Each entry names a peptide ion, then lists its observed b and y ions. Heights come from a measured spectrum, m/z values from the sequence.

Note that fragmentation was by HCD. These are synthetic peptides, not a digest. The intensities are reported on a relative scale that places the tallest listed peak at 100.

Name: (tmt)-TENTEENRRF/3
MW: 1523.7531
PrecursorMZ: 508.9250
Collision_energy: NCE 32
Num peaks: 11
296.669 100 y4++
322.187 9 y2
331.218 18 b1
361.191 55 y5++
533.257 27 y8++
574.303 91 b3
597.779 18 y9++
602.294 18 b8++
675.351 64 b4
804.394 55 b5
933.436 45 b6

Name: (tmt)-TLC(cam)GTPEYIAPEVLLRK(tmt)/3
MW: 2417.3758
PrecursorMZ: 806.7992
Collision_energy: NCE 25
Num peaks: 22
331.218 34 b1
376.276 39 y1
429.310 61 y5++
444.302 31 b2
542.358 58 y7++
577.877 35 y8++
604.333 23 b3
634.419 18 y9++
715.950 57 y10++
762.402 100 b5
828.998 81 y12++
879.522 15 y13++
908.033 45 y14++
988.048 62 y15++
988.497 92 b7
1044.590 59 y16++
1083.709 82 y7
1151.560 40 b8
1154.746 32 y8
1267.830 15 y9
1335.682 40 b10
1561.777 10 b12

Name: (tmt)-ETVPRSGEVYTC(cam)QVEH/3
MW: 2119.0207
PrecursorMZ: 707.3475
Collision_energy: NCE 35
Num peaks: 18
156.077 100 y1
285.119 23 y2
359.213 6 b1
384.188 7 y3
406.745 3 b5++
460.260 4 b2
478.772 2 b7++
543.293 11 b8++
559.329 11 b3
592.827 24 b9++
674.359 33 b10++
724.883 29 b11++
804.898 29 b12++
868.927 87 b13++
918.462 30 b14++
982.983 34 b15++
1085.579 2 b8
1347.711 2 b10

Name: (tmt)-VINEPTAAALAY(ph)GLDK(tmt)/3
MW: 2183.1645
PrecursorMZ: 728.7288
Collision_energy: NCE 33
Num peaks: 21
329.239 6 b1
376.276 68 y1
442.323 7 b2
488.241 22 y6++
491.303 63 y2
544.783 26 y7++
556.366 7 b3
580.302 4 y8++
604.387 25 y3
661.408 100 y4
685.408 53 b4
883.509 14 b6
904.438 63 y5
954.546 19 b7
975.475 65 y6
1025.583 27 b8
1088.559 19 y7
1096.620 54 b9
1159.596 7 y8
1209.704 20 b10
1230.633 2 y9

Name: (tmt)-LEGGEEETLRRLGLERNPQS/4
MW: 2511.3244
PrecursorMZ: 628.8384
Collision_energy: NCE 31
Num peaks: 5
513.962 50 y13+++
556.976 100 y14+++
557.307 100 b13+++
599.990 100 y15+++
715.382 50 b5

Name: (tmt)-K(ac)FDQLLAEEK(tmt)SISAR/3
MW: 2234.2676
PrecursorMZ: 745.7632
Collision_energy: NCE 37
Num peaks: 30
175.119 72 y1
246.156 20 y2
331.689 11 b3++
333.188 23 y3
395.718 12 b4++
400.276 100 b1
445.785 28 y6++
446.272 27 y4
452.260 17 b5++
510.306 16 y7++
533.304 23 y5
547.344 21 b2
574.827 8 y8++
610.346 15 y9++
662.371 97 b3
666.888 15 y10++
723.430 7 y11++
787.459 26 y12++
790.430 79 b4
844.973 6 y13++
890.562 11 y6
903.514 55 b5
1016.598 18 b6
1031.085 18 b14++
1087.635 9 b7
1148.647 12 y8
1216.677 8 b8
1219.684 26 y9
1332.768 12 y10
1345.720 7 b9

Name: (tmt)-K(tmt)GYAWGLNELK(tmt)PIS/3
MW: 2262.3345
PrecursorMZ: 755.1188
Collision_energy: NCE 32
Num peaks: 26
219.134 5 y2
294.218 5 b1++
316.187 42 y3
322.728 5 b2++
404.260 24 b3++
439.779 53 b4++
532.818 50 b5++
561.329 100 b6++
587.428 5 b1
617.871 71 b7++
673.445 50 y4
674.893 58 b8++
739.414 95 b9++
786.529 32 y5
795.956 42 b10++
807.513 11 b3
878.550 18 b4
915.571 16 y6
974.585 53 b11++
1029.614 32 y7
1064.629 5 b5
1121.651 8 b6
1142.698 5 y8
1199.720 18 y9
1234.735 5 b7
1385.799 3 y10

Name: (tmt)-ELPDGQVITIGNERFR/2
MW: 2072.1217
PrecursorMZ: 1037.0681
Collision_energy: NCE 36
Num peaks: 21
175.119 13 y1
322.187 9 y2
359.213 100 b1
472.297 62 b2
478.288 14 y3
569.350 2 b3
684.377 70 b4
695.383 51 y12++
721.374 3 y5
741.398 5 b5
778.395 7 y6
801.423 10 y14++
857.965 16 y15++
869.457 15 b6
876.478 3 b14++
950.012 6 b15++
968.525 11 b7
992.527 5 y8
1081.609 6 b8
1182.657 3 b9
1389.760 13 y12

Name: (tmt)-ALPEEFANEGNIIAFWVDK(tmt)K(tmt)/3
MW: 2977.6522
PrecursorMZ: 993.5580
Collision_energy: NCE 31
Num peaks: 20
301.207 31 b1
367.270 100 y2++
376.276 57 y1
414.291 95 b2
640.892 20 y6++
676.411 17 y7++
732.953 19 y8++
769.429 24 b5
848.561 28 y3
916.498 24 b6
947.629 20 y4
1101.578 19 b8
1105.622 15 y15++
1133.708 33 y5
1230.620 14 b9
1280.777 30 y6
1283.191 56 y18++
1351.814 33 y7
1401.685 22 b11
1464.898 20 y8

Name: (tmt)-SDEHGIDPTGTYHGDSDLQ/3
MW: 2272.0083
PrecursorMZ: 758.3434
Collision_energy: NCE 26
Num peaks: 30
147.076 25 y1
260.160 5 y2
349.669 13 b4++
378.180 36 b5++
432.229 8 b2
434.722 11 b6++
462.219 1 y4
492.235 100 b7++
540.762 2 b8++
561.272 6 b3
591.285 2 b9++
619.796 1 b10++
634.268 2 y6
645.784 7 y12++
670.320 3 b11++
698.331 6 b4
751.852 2 b12++
755.352 4 b5
771.327 3 y7
820.381 4 b13++
868.436 3 b6
906.405 3 b15++
921.400 1 y17++
983.463 14 b7
1007.435 18 b17++
1063.977 11 b18++
1092.459 3 y10
1290.560 16 y12
1405.587 4 y13
1518.671 1 y14